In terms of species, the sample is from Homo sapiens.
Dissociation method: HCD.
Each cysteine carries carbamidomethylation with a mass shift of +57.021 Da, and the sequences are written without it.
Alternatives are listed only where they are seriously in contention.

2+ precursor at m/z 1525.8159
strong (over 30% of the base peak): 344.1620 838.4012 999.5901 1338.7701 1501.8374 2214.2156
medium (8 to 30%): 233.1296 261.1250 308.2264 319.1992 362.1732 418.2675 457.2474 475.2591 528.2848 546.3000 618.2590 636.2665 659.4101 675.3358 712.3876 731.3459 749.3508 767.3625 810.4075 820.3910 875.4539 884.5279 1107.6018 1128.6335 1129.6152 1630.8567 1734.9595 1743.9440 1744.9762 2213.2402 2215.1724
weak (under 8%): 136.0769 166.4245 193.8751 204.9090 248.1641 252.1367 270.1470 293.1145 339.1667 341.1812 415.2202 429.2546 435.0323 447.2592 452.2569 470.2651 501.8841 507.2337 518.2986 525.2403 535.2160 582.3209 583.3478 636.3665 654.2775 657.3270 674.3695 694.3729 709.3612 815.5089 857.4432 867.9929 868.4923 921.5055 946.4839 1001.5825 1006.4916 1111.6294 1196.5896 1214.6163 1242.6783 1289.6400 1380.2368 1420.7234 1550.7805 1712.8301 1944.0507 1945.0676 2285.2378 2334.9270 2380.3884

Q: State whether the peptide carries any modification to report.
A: No reportable modification.

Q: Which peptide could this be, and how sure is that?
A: EYPYTLAPATSILEYPIEPSGVLGAVATK
Est. probability: 99%

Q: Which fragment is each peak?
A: 1338.77 y14; 999.59 y11; 838.40 b7; 1501.84 y15; 820.39 b7-18; 362.17 a3; 2213.24 y22; 749.35 b6-18; 1128.63 y12; 884.53 y10-18; 810.41 a7; 261.13 internal-YP; 1743.94 y17; 767.36 b6; 659.41 y7; 636.27 b5-18; 319.20 y3; 233.13 internal-YP-28; 1630.86 y16; 418.27 y4; 475.26 internal-PYTL; 1945.07 y19 13C; 1944.05 y19; 136.08 imm(Y); 293.11 b2; 470.27 internal-PATSI; 1420.72 b13; 1712.83 b15; 1006.49 b9; 583.35 internal-PATSIL; 1289.64 b12-18; 654.28 b5; 815.51 y9; 341.18 internal-APAT; 252.14 internal-PAT-18; 270.15 internal-PAT; 535.22 b4-18; 248.16 y2; 525.24 internal-YPYT

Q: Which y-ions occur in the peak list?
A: y2, y3, y4, y7, y9, y11, y12, y14, y15, y16, y17, y19 and y22.

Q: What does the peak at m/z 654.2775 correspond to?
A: m/z 654.2775 is b5: the first 5 residues (EYPYT), charge 1+.

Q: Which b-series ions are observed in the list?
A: b2, b5, b6, b7, b9, b13 and b15.

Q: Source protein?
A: KH domain-containing RNA-binding protein QKI (QKI, Q96PU8), residues 289 to 317.